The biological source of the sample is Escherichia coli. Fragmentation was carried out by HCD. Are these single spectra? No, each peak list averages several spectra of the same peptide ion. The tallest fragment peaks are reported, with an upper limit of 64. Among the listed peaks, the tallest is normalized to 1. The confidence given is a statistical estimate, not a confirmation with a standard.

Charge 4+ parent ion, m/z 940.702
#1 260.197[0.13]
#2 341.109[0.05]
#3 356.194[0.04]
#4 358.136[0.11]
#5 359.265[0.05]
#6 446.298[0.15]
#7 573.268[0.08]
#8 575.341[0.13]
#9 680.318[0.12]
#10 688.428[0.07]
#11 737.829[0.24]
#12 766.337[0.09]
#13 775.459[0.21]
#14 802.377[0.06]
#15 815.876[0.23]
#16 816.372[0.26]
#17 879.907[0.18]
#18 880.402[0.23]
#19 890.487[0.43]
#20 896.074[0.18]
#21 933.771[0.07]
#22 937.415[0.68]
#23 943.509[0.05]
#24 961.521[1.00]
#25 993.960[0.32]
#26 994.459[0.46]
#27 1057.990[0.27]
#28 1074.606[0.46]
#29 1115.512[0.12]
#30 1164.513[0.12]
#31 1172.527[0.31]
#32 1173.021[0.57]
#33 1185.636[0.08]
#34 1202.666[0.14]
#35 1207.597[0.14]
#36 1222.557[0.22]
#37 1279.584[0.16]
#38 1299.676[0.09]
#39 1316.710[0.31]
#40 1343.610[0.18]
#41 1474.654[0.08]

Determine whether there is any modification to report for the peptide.
Yes, as follows: deamidation on N19.

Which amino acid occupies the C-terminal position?
The residue is lysine (K).

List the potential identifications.
1. MFNRPNRNDVDDGVQDIQN[+0.9840]DVNQLADSLESVLK | 99%

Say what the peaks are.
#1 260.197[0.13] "y2"
#2 341.109[0.05] "?"
#3 356.194[0.04] "internal NQL"
#4 358.136[0.11] "?"
#5 359.265[0.05] "y3"
#6 446.298[0.15] "y4"
#7 573.268[0.08] "b9^2"
#8 575.341[0.13] "y5"
#9 680.318[0.12] "b11^2"
#10 688.428[0.07] "y6"
#11 737.829[0.24] "b12^2"
#12 766.337[0.09] "b13^2"
#13 775.459[0.21] "y7"
#14 802.377[0.06] "?"
#15 815.876[0.23] "b14^2"
#16 816.372[0.26] "b14^2 isotope"
#17 879.907[0.18] "b15^2"
#18 880.402[0.23] "b15^2 isotope"
#19 890.487[0.43] "y8"
#20 896.074[0.18] "b23^3"
#21 933.771[0.07] "b24^3"
#22 937.415[0.68] "b16^2"
#23 943.509[0.05] "y9-H2O"
#24 961.521[1.00] "y9"
#25 993.960[0.32] "b17^2"
#26 994.459[0.46] "b17^2 isotope"
#27 1057.990[0.27] "b18^2"
#28 1074.606[0.46] "y10"
#29 1115.512[0.12] "b19^2"
#30 1164.513[0.12] "b20-NH3^2"
#31 1172.527[0.31] "?"
#32 1173.021[0.57] "b20^2"
#33 1185.636[0.08] "y11-NH3"
#34 1202.666[0.14] "y11"
#35 1207.597[0.14] "?"
#36 1222.557[0.22] "b21^2"
#37 1279.584[0.16] "b22^2"
#38 1299.676[0.09] "y12-NH3"
#39 1316.710[0.31] "y12"
#40 1343.610[0.18] "b23^2"
#41 1474.654[0.08] "b12"